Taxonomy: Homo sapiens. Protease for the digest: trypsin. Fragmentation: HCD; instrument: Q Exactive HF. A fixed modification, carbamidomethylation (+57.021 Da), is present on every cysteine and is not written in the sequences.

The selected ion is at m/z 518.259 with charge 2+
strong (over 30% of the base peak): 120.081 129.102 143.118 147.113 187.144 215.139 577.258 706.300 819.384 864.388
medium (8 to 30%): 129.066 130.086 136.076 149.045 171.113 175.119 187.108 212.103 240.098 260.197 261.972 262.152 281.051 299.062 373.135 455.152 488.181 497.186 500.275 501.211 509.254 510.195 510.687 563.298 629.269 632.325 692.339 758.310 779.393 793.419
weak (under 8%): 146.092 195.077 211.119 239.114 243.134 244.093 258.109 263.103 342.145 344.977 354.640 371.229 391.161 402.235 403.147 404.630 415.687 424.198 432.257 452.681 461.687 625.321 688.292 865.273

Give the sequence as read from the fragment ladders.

The precursor ion at m/z 518.259 carries charge 2+, so its neutral mass is 1034.503 Da.

y series, read from the C-terminus, starting from water plus a proton (19.018):
y1 147.113: +128.095 = K
y2 260.197: +113.084 = L/I
y 632.325: +372.128 = an unassigned stretch
y 779.393: +147.068 = F
Subtracting the last y ion from MH+: 256.12 = maybe Q + Q

Combined: [gap 256.12]F[gap 372.128]LK. These steps give only the mass of each gap. L stands for leucine or isoleucine, which have the same mass.

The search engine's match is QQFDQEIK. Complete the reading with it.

QQ weighs 256.117, for the gap of 256.12.
DQE weighs 372.128, for the gap of 372.128.
Total: 1034.503 Da calculated, 1034.503 Da from the precursor.

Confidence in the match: 0.99
Fragment ions: 147.113 -> y1; 260.197 -> y2; 632.325 -> y5; 779.393 -> y6; 129.102 -> y1-H2O; 130.086 -> y1-NH3; 371.229 -> y3-H2O; 500.275 -> y4-NH3; 239.114 -> b2-H2O; 240.098 -> b2-NH3; 501.211 -> b4-H2O; 629.269 -> b5-H2O; 758.310 -> b6-H2O; 509.254 -> precursor-H2O++; 373.135 -> int. DQE; 391.161 -> int. QFD; 120.081 -> F immonium
Looks chimeric with: AVGDEMGTVR/2 at m/z 517.75, with 171.113 -> b2; 175.119 -> y1; 432.257 -> y4; 563.298 -> y5; 692.339 -> y6; 864.388 -> y8